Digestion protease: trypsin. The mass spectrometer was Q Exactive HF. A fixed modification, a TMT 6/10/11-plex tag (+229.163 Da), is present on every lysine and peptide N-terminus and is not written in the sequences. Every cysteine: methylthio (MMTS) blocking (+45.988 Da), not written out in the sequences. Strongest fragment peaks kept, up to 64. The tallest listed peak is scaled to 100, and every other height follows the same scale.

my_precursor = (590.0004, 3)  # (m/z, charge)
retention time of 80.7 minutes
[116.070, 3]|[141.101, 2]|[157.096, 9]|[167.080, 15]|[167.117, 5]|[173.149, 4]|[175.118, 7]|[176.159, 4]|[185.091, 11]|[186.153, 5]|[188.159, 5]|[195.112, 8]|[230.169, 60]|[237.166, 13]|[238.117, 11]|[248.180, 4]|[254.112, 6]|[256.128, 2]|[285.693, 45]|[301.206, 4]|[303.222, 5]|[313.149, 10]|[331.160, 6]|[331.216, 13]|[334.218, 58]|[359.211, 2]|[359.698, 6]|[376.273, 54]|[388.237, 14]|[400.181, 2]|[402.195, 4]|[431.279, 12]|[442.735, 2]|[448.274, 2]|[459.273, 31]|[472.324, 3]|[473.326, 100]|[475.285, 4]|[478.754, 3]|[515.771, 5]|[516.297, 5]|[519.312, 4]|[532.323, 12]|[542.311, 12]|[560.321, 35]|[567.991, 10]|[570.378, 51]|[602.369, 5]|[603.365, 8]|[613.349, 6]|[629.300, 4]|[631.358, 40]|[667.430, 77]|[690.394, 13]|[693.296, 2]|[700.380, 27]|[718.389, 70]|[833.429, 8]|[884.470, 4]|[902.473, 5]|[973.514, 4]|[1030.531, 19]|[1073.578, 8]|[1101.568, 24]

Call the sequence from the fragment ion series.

In neutral form, the 3+ precursor at m/z 590.0004 has a mass of 1766.979 Da.

y series, read from the C-terminus, beginning at water plus a proton (19.018):
y1 376.273: +357.255 = K(+229.16)
y2 473.326: +97.053 = P
y3 570.378: +97.052 = P
y4 667.430: +97.052 = P
Remainder from the last y ion to MH+: 1100.56 = residues not identified by this step

b series, N-terminal residue first, counted from a proton (1.007):
b1 331.216: +330.209 = T with the terminal +229.16
b2 388.237: +57.021 = G
b3 459.273: +71.036 = A
b4 560.321: +101.048 = T
b5 631.358: +71.037 = A
b6 718.389: +87.031 = S
b8 902.473: +184.084 = a gap, perhaps P + S
b9 973.514: +71.041 = A
b10 1030.531: +57.017 = G
b11 1101.568: +71.037 = A

Together the steps give TGATAS{184.084}AGAPPPK, with each open stretch written as its mass.

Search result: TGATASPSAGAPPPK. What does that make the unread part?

The gap of 184.084 is PS, calculated 184.085.
Total: 1766.993 Da calculated, 1766.979 Da from the precursor.

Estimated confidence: 0.99
What each peak is: 157.10: int. SP-CO, 167.08: int. SP-H2O, 167.12: int. PP-CO, 185.09: int. SP, 195.11: int. PP, 230.17: intact tag, 237.17: y2 2+, 238.12: int. ASP-H2O, 256.13: int. ASP, 285.69: y3 2+, 303.22: a1, 313.15: int. PSAG, 331.16: int. ATAS, 331.22: b1, 334.22: y4 2+, 376.27: y1, 388.24: b2, 431.28: a3, 459.27: b3, 473.33: y2, 532.32: a4, 542.31: b4-H2O, 560.32: b4, 570.38: y3, 603.37: a5, 613.35: b5-H2O, 631.36: b5, 667.43: y4, 690.39: a6, 700.38: b6-H2O, 718.39: b6, 884.47: b8-H2O, 902.47: b8, 973.51: b9, 1030.53: b10, 1073.58: a11, 1101.57: b11